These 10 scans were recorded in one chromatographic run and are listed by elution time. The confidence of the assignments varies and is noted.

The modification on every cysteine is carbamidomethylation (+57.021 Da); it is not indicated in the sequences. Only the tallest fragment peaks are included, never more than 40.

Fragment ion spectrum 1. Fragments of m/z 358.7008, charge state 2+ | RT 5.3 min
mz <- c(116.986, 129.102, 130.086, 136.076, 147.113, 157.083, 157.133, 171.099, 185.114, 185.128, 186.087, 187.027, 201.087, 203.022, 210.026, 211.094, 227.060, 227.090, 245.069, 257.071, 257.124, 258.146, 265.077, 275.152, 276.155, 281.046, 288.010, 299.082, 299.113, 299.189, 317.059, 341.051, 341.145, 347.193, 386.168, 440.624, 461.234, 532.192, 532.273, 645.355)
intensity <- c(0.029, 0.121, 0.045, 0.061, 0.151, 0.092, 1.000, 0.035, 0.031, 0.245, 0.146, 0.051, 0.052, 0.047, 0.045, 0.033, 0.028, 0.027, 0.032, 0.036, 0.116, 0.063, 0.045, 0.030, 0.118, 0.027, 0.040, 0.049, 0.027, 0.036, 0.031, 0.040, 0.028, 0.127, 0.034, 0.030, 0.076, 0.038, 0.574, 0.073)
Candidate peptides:
* ALANAEK (0.99)
Modifications: none | Measured neutral mass: 715.387 Da | Residues whose order the peaks leave open: none
Peak assignments: a(2) = 157.133, y(5) = 532.273, b(2) = 185.128, y(1) = 147.113, int AN = 186.087, y(3) = 347.193, y(1)-H2O = 129.102, y(2) = 276.155, int ANA = 257.124, y(4) = 461.234, y(6) = 645.355, y(2)-H2O = 258.146, int AE = 201.087, y(1)-NH3 = 130.086, int ANAE = 386.168

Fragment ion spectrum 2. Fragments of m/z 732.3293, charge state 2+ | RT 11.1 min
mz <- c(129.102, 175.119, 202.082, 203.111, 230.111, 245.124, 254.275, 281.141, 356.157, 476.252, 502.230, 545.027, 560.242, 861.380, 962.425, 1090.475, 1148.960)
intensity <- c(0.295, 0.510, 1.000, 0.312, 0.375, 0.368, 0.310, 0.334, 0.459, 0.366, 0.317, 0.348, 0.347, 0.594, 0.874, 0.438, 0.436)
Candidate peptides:
* SGGATQTQPCETAR (0.85)
Modifications: only the fixed ones | Species: Salmo salar | Measured neutral mass: 1462.644 Da | Residues whose order the peaks leave open: S1-G3, A4-T5, Q8-C10, E11-A13
Peak assignments: b(3) = 202.082, y(8) = 962.425, y(7) = 861.380, y(1) = 175.119, b(5)-H2O = 356.157, y(9) = 1090.475, y(4) = 476.252, b(6) = 502.230

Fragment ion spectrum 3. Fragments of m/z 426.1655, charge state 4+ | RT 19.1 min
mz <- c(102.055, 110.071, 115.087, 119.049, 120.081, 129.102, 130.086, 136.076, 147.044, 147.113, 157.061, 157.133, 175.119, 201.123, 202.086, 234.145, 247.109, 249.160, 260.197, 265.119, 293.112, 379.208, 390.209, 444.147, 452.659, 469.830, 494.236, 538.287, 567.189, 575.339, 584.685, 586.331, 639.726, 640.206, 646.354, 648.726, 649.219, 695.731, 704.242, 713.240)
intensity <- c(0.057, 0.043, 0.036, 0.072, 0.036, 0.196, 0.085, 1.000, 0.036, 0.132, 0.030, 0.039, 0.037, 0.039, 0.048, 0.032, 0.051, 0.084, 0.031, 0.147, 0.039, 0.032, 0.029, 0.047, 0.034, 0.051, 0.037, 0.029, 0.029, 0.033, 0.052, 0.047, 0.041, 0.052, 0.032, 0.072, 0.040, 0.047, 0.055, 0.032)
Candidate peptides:
* IYEYNDQESQCSK + a calcium ion in place of two protons (+37.947 Da) (site open) (0.90)
Species: Salmo salar | Measured neutral mass: 1700.633 Da
Peak assignments: immonium Y = 136.076, y(1)-H2O = 129.102, int YE-CO = 265.119, y(1) = 147.113, y(1)-NH3 = 130.086, a(2) = 249.160, y(10)(2+) = 648.726, immonium E = 102.055, y(11)-H2O(2+) = 704.242, y(10)-NH3(2+) = 640.206, y(7)-NH3(2+) = 444.147, y(10)-H2O(2+) = 639.726, int YE = 293.112, y(7)(2+) = 452.659, y(11)(2+) = 713.240, y(2) = 234.145, y(9)(2+) = 567.189

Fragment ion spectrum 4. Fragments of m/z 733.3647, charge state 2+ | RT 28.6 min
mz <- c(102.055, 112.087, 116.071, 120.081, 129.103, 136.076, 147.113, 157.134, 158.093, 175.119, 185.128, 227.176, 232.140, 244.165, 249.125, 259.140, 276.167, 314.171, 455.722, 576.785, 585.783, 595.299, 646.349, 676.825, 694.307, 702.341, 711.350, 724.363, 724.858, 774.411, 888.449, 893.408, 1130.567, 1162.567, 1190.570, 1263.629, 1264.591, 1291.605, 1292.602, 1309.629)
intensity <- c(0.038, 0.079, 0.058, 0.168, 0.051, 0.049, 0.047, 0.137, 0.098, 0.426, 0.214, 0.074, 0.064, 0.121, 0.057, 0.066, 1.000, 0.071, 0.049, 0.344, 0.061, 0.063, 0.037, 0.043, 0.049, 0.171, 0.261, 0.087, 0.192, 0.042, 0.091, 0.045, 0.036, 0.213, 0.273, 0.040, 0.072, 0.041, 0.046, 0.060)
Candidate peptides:
* IAELENQLQETR, carrying a sodium ion in place of a proton (+21.982 Da) at an undetermined site (0.90)
Species: Salmo salar | Measured neutral mass: 1464.715 Da
Peak assignments: y(2) = 276.167, y(1) = 175.119, y(9)(2+) = 576.785, b(10) = 1190.570, b(2) = 185.128, a(10) = 1162.567, p-NH3(2+) = 724.858, a(2) = 157.134, y(1)-NH3 = 158.093, y(7) = 888.449, p-H2O(2+) = 724.363, immonium R-NH3 = 112.087, b(3) = 314.171, y(2)-NH3 = 259.140, b(11) iso1 = 1292.602, y(11)(2+) = 676.825, y(6) = 774.411, b(11) = 1291.605, immonium E = 102.055, y(5) = 646.349

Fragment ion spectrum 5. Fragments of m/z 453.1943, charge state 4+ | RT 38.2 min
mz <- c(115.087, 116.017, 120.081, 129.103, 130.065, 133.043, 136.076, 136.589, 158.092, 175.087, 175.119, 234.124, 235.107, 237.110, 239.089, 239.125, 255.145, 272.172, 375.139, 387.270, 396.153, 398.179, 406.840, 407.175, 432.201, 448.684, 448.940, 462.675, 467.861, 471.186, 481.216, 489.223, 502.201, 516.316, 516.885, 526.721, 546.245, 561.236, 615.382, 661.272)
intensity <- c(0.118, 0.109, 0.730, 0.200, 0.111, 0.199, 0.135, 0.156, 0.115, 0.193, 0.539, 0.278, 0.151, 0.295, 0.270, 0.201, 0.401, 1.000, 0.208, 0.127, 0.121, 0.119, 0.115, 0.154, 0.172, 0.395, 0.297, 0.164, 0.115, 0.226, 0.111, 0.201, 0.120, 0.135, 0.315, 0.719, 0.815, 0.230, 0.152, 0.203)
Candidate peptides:
* NFFVCAFKPDGGCPR and a potassium ion in place of a proton (+37.956 Da), position not fixed by the fragments (0.90)
Species: Salmo salar | Measured neutral mass: 1808.748 Da
Peak assignments: y(2) = 272.172, y(5) = 546.245, immonium F = 120.081, y(1) = 175.119, y(2)-NH3 = 255.145, y(13)(3+) = 516.885, p-NH3(4+) = 448.940, a(2) = 234.124, b(11)(2+) = 661.272, y(4) = 489.223, immonium C(cam) = 133.043, y(3) = 432.201, y(2)(2+) = 136.589, int FVC = 407.175, y(1)-NH3 = 158.092, y(12)(3+) = 467.861

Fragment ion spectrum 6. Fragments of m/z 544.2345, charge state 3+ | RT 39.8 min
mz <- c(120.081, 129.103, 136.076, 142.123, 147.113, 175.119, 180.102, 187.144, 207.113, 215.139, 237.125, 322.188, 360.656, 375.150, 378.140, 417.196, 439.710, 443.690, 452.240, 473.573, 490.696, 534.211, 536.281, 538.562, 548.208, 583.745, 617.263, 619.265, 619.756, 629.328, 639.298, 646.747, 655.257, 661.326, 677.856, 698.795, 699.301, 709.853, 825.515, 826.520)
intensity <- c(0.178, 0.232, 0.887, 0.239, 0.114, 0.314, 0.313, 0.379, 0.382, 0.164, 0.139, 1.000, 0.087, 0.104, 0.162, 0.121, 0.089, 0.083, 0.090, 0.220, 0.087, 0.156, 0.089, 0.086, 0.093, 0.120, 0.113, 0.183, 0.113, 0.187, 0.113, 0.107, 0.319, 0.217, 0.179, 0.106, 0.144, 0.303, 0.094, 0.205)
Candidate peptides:
* AYYFAEPQSVDFR with a potassium ion in place of a proton (+37.956 Da); the site is not settled (0.40)
Measured neutral mass: 1629.682 Da
Peak assignments: y(2) = 322.188, immonium Y = 136.076, a(2) = 207.113, y(1) = 175.119, immonium F = 120.081, y(11)(2+) iso1 = 699.301, y(10)(2+) = 617.263, y(11)(2+) = 698.795, y(4) = 536.281, p-NH3(3+) = 538.562

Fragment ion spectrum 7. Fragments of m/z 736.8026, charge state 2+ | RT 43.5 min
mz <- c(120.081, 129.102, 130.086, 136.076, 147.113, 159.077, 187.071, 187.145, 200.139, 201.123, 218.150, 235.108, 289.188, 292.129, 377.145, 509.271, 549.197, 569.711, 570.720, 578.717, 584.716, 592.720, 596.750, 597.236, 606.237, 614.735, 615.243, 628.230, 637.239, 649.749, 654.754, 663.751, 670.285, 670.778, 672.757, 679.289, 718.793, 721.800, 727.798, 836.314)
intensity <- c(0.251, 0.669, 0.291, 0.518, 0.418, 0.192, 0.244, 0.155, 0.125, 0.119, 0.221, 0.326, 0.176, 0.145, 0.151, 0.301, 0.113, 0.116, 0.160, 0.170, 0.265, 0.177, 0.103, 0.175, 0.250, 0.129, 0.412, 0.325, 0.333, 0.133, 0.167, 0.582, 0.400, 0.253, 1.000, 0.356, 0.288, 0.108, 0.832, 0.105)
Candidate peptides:
* DFNLFSSDGYAAK with a calcium ion in place of two protons (+37.947 Da); the site is not settled (0.90)
Measured neutral mass: 1471.591 Da
Peak assignments: p-H2O(2+) = 727.798, y(1)-H2O = 129.102, immonium Y = 136.076, y(1) = 147.113, y(12)-H2O(2+) = 670.285, y(12)(2+) = 679.289, a(2) = 235.108, y(5) = 509.271, y(1)-NH3 = 130.086, y(12)-NH3(2+) = 670.778, immonium F = 120.081, y(2) = 218.150, y(3) = 289.188, y(11)-NH3(2+) = 597.236, b(3) = 377.145, int GYA = 292.129, y(2)-H2O = 200.139, y(2)-NH3 = 201.123, y(8) = 836.314, y(11)-H2O(2+) = 596.750

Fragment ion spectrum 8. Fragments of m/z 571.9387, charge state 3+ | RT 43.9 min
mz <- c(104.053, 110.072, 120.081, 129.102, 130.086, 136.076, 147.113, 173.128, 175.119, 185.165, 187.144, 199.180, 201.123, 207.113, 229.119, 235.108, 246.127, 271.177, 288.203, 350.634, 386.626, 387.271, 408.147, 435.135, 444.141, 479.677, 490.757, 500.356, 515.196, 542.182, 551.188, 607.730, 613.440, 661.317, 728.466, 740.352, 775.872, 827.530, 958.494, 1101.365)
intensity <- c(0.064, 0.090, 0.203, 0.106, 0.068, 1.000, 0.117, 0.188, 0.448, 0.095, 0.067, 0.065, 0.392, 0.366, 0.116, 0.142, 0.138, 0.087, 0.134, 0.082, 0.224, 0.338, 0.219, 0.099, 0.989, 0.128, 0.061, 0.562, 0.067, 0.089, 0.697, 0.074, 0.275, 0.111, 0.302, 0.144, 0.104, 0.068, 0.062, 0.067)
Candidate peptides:
* YASAPEDDVDILVIR + a calcium ion in place of two protons (+37.947 Da) (site open) (0.90)
Measured neutral mass: 1712.794 Da
Peak assignments: immonium Y = 136.076, y(4) = 500.356, y(1) = 175.119, int DI-CO = 201.123, a(2) = 207.113, y(3) = 387.271, y(6) = 728.466, y(5) = 613.440, y(13)(2+) = 740.352, b(2) = 235.108, y(2) = 288.203, int DI = 229.119, y(11)(2+) = 661.317, y(14)(2+) = 775.872, y(2)-NH3 = 271.177, y(7) = 827.530, b(10) = 1101.365

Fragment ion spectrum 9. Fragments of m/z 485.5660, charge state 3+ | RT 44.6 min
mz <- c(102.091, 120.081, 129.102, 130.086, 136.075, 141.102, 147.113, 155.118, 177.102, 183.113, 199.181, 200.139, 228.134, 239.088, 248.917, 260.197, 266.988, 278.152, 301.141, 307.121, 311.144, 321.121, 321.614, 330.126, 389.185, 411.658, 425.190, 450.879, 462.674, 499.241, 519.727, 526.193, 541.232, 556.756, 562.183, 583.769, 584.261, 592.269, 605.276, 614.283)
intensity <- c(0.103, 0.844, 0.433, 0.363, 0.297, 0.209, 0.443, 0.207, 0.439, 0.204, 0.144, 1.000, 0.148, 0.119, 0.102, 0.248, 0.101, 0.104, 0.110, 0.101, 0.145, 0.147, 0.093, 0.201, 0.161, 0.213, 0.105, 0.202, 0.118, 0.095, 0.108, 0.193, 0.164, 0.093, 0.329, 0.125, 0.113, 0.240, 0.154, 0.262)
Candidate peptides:
* NLPDSLTTWEIK, carrying a calcium ion in place of two protons (+37.947 Da) at an undetermined site (0.40)
Measured neutral mass: 1453.676 Da
Peak assignments: a(2) = 200.139, y(1) = 147.113, y(1)-H2O = 129.102, y(1)-NH3 = 130.086, y(10)(2+) = 614.283, y(2) = 260.197, int TTW = 389.185, y(10)-H2O(2+) = 605.276, b(2) = 228.134, y(8)-H2O(2+) = 499.241, y(9)-H2O(2+) = 556.756

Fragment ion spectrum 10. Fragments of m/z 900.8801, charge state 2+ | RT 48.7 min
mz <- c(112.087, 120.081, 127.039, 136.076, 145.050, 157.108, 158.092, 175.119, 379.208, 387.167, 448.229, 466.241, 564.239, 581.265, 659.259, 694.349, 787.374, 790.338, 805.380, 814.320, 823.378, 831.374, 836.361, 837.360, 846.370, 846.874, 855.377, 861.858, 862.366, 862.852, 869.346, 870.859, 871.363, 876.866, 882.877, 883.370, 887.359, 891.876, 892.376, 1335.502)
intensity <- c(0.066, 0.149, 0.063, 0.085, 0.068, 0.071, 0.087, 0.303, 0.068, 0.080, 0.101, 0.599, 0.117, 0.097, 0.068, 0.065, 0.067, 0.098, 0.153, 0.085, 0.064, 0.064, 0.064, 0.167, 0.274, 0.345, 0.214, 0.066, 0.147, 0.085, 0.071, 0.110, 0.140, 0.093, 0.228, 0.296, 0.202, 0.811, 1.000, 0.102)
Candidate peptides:
* EQFLVYCEIDSFGR, carrying a calcium ion in place of two protons (+37.947 Da) at an undetermined site (0.40)
Measured neutral mass: 1799.746 Da
Peak assignments: p-NH3(2+) = 892.376, p-H2O(2+) = 891.876, y(4) = 466.241, y(1) = 175.119, y(7)-H2O = 805.380, immonium F = 120.081, y(5)-NH3 = 564.239, b(10) = 1335.502, y(4)-H2O = 448.229, y(5) = 581.265, y(1)-NH3 = 158.092, immonium Y = 136.076, y(1)-H2O = 157.108, y(3) = 379.208, immonium R-NH3 = 112.087, y(6) = 694.349, y(7) = 823.378

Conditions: Source species: Salmo salar. Conditions of this sample: material: blood serum. Proteins were proteolysed with trypsin. The instrument was Q Exactive, and the fragmentation method was HCD.